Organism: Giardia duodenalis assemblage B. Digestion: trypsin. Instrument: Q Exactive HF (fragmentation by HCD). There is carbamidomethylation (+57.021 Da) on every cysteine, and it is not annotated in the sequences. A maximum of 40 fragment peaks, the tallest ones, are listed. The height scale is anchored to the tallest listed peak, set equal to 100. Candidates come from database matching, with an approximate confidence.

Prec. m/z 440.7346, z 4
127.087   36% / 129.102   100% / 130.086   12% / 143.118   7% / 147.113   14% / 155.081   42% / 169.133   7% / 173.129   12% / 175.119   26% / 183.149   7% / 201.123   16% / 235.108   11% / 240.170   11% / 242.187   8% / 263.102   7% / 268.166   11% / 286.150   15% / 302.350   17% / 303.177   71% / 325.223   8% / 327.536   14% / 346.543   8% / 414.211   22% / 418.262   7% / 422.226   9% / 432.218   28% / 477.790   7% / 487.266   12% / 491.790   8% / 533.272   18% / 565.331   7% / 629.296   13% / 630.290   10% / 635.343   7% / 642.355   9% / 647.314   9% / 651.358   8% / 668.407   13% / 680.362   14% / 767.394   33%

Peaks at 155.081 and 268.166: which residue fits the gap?
Gap: 113.085 | Match: leucine or isoleucine (L/I) | Residue mass: 113.084

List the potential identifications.
GPIKPVKDFMNTEQR
Confidence: very high

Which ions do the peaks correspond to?
- 303.18: y2
- 155.08: b2
- 127.09: a2
- 432.22: y3
- 175.12: y1
- 414.21: y3-H2O
- 533.27: y4
- 286.15: y2-NH3
- 629.30: y5-H2O
- 235.11: internal-DF-CO
- 268.17: b3
- 240.17: a3
- 630.29: y5-NH3
- 647.31: y5
- 242.19: internal-IK
- 491.79: b9^2+
- 325.22: internal-KPV
- 263.10: internal-DF
- 418.26: b8^2+